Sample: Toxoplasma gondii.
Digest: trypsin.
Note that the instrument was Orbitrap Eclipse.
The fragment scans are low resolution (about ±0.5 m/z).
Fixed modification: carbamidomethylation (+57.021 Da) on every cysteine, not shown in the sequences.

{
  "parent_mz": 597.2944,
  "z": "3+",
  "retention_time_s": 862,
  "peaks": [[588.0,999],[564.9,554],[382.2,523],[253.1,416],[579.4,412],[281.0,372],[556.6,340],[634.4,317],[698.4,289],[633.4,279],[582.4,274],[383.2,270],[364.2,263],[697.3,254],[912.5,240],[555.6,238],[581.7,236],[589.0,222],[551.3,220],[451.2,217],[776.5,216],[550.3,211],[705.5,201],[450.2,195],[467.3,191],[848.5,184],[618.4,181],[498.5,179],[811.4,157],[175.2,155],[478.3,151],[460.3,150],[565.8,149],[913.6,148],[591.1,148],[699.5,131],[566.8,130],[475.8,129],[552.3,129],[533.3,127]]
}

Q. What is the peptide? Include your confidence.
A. LLHSNSTSSSASSASTPR, probability 99%

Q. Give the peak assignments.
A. 175.2 y1 | 364.2 b3 | 451.2 b4 | 460.3 y4 | 475.8 y10(2+) | 618.4 y6 | 634.4 b6-H2O | 705.5 y7 or y15-NH3(2+) | 776.5 y8

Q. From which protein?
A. KH domain protein (TGME49_280370, S8GMW2), residues 192 to 209.

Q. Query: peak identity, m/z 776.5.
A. The m/z 776.5 peak is y8, meaning the last 8 residues (ASSASTPR), charge 1+.

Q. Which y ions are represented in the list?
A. y1, y4, y6, y8 and y10.